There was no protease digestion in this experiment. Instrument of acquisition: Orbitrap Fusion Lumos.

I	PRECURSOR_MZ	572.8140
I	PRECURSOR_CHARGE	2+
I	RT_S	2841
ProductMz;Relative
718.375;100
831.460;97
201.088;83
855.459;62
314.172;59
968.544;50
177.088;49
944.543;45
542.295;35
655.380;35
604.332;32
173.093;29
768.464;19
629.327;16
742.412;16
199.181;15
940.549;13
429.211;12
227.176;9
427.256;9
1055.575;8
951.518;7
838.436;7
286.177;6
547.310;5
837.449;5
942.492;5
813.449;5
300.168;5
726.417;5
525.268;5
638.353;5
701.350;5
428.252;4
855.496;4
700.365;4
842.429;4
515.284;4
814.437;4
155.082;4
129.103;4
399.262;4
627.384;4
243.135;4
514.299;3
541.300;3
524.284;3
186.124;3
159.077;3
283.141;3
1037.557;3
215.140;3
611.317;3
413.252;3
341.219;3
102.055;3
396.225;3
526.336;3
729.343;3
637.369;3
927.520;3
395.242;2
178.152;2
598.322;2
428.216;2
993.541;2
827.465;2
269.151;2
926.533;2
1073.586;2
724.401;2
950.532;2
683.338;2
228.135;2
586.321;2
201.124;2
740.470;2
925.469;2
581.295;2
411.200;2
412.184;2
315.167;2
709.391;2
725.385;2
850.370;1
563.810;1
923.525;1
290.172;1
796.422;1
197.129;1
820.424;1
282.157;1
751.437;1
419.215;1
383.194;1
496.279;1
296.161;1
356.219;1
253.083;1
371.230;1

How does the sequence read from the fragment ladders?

Precursor m/z 572.8140 at 2+ works out to 1143.613 Da neutral mass.

y series, read from the C-terminus, beginning at water plus a proton (19.018):
y2 177.088: +158.070 = possibly A + S, or G + T (order not shown)
y3 290.172: +113.084 = L/I
y4 419.215: +129.043 = E
y5 547.310: +128.095 = K
y6 604.332: +57.022 = G
y7 718.375: +114.043 = N
y8 831.460: +113.085 = L/I
y9 944.543: +113.083 = L/I
y10 1073.586: +129.043 = E
MH+ - last y ion: 71.03 = A

b series | from N-terminus | start H+ (1.007):
b2 201.088: +200.081 = possibly A + E, or C + P (order not shown)
b3 314.172: +113.084 = L/I
b4 427.256: +113.084 = L/I
b5 541.300: +114.044 = N
b6 598.322: +57.022 = G
b7 726.417: +128.095 = K
b8 855.459: +129.042 = E
b9 968.544: +113.085 = L/I
b10 1055.575: +87.031 = S
How far from the last b ion to MH+ minus water? 71.04 = A

The peptide matched here is AEILNGKEISA; its mass is calculated as 1143.614 Da. These steps cannot tell L from I.

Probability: 99%
Peak assignments: y7 (718.38), y8 (831.46), b2 (201.09), b8 (855.46), b3 (314.17), b9 (968.54), y2 (177.09), y9 (944.54), y6 (604.33), a2 (173.09), internal-IL-CO (199.18), a9 (940.55), internal-NGKE (429.21), internal-IL (227.18), b4 (427.26), b10 (1055.58), b9-NH3 (951.52), b8-NH3 (838.44), a3 (286.18), y5 (547.31), b8-H2O (837.45), y8-H2O (813.45), internal-NGK (300.17), b7 (726.42), y7-NH3 (701.35), internal-GKEI (428.25), y7-H2O (700.37), y8-NH3 (814.44), a4 (399.26), internal-EI (243.14), b5 (541.30), internal-GK (186.12), y2-H2O (159.08), b10-H2O (1037.56), internal-EI-CO (215.14), internal-LNGK (413.25), internal-ILN (341.22), imm(E) (102.06), y9-NH3 (927.52), b6 (598.32), a8 (827.47), y9-H2O (926.53), y10 (1073.59), b9-H2O (950.53), internal-LN (228.14), y6-H2O (586.32), internal-IS (201.12), b6-NH3 (581.30), internal-GKE (315.17), b7-NH3 (709.39), parent-H2O²⁺ (563.81), y3 (290.17), y4 (419.22), b3-H2O (296.16), internal-EIL (356.22), internal-KEI (371.23)